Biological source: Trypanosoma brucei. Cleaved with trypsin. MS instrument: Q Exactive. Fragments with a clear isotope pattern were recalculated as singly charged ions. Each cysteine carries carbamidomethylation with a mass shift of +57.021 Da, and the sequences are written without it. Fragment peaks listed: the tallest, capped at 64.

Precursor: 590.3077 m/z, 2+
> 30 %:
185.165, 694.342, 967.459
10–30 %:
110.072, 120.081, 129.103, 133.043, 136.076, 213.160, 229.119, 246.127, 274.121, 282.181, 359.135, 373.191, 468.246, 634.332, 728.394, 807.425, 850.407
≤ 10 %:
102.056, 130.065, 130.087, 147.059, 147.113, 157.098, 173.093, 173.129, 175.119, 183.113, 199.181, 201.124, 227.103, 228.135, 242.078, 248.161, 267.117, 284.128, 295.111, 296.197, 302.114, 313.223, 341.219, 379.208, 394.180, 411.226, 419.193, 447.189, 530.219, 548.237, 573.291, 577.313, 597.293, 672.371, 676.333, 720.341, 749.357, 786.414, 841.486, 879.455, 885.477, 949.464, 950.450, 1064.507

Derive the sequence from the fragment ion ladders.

Converting the precursor at m/z 590.3077 (2+) to neutral mass gives 1178.601 Da.

y series | from C-terminus | start H2O + H+ (19.018):
y1 147.113: +128.095 = K
y2 248.161: +101.048 = T
y3 411.226: +163.065 = Y
y4 468.246: +57.020 = G
y5 597.293: +129.047 = E
y6 694.342: +97.049 = P
y7 807.425: +113.083 = L/I
y8 967.459: +160.034 = C(+57.02)
Between the last y ion and the whole peptide (MH+): 212.15 = possibly L/I + V

The b-ion series, read from the N-terminus, with a start of 1.007 (one proton):
b2 213.160: +212.153 = possibly L/I + V
b3 373.191: +160.031 = C(+57.02)

These singly charged ions give only part of the sequence: {212.153}CLPEGYTK. Leu and Ile weigh the same, so both are written L.

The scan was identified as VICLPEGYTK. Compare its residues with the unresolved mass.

- VI: calculated 212.152, observed 212.153
Peptide mass: 1178.601 Da (calculated).

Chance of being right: 99%
Assignments: 694.342 (y6), 185.165 (a2), 967.459 (y8), 246.127 (IC-CO internal), 807.425 (y7), 373.191 (b3), 274.121 (IC internal), 213.160 (b2), 133.043 (C(cam) immonium), 468.246 (y4), 129.103 (y1-H2O), 136.076 (Y immonium), 447.189 (PEGY internal), 676.333 (y6-H2O), 147.113 (y1), 227.103 (PE internal), 411.226 (y3), 102.056 (E immonium), 248.161 (y2), 597.293 (y5), 548.237 (PEGYT internal), 130.087 (y1-NH3)